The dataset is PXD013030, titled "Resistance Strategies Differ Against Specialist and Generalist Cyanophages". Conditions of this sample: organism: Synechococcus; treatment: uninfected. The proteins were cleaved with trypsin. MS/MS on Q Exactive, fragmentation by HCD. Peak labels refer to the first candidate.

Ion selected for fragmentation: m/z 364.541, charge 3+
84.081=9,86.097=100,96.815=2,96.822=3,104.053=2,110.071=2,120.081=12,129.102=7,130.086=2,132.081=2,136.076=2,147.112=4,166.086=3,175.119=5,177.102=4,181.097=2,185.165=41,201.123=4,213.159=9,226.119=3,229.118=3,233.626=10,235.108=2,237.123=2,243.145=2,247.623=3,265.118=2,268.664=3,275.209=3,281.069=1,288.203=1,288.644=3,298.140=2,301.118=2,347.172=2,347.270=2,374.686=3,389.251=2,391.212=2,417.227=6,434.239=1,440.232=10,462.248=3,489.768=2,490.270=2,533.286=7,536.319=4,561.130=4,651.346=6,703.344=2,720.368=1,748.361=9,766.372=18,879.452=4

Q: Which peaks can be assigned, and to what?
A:
m/z 84.08: Imm-K-17
m/z 86.10: Imm-L/I
m/z 120.08: Imm-F
m/z 129.10: y1-18
m/z 130.09: y1-17
m/z 147.11: y1
m/z 185.17: a2
m/z 201.12: LS(+27.99)-28 internal
m/z 213.16: b2
m/z 229.12: LS(+27.99) internal
m/z 243.15: NK internal
m/z 268.66: y4(2+)
m/z 275.21: y2
m/z 374.69: y6-18(2+)
m/z 389.25: y3
m/z 440.23: y7(2+)
m/z 489.77: y8(2+)
m/z 536.32: y4
m/z 651.35: y5
m/z 748.36: y6-18
m/z 766.37: y6
m/z 879.45: y7

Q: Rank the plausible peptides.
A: LVLS(+27.99)DFNKK, probable

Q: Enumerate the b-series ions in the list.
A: b2.

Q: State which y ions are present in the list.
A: y1, y2, y3, y4, y5, y6, y7 and y8.

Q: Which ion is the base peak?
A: The peak at m/z 86.097 is the ion Imm-L/I, which here means the immonium ion of leucine or isoleucine.